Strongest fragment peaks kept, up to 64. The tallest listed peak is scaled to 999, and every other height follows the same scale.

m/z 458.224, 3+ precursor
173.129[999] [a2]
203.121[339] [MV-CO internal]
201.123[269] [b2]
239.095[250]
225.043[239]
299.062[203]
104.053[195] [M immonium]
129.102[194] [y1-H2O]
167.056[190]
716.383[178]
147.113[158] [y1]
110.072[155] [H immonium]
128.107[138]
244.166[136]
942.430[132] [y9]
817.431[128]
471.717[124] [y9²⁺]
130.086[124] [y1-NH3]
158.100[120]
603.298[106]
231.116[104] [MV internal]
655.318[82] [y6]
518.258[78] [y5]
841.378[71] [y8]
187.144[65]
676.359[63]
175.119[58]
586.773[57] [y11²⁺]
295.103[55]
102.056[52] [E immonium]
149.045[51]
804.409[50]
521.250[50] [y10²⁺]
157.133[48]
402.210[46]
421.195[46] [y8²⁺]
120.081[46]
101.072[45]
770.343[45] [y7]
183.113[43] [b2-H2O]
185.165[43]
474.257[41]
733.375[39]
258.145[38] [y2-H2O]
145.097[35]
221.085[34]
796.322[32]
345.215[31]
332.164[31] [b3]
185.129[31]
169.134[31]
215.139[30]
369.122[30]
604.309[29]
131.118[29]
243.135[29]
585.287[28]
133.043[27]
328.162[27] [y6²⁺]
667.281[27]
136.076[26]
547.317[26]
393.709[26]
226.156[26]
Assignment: SLMVTADHGNAEK
Probability: 0.99
PTMs: none; Chemical formula: C56H93N17O21S; Monoisotopic mass: 1371.6453 Da; Matched intensity: 54%; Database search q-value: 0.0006; Precursor neutral mass: 1371.650 Da; Residues the ladder does not order: S1-L2, G9-E12

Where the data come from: Enzymatic digestion was performed using trypsin. For these spectra the fragmentation method was HCD.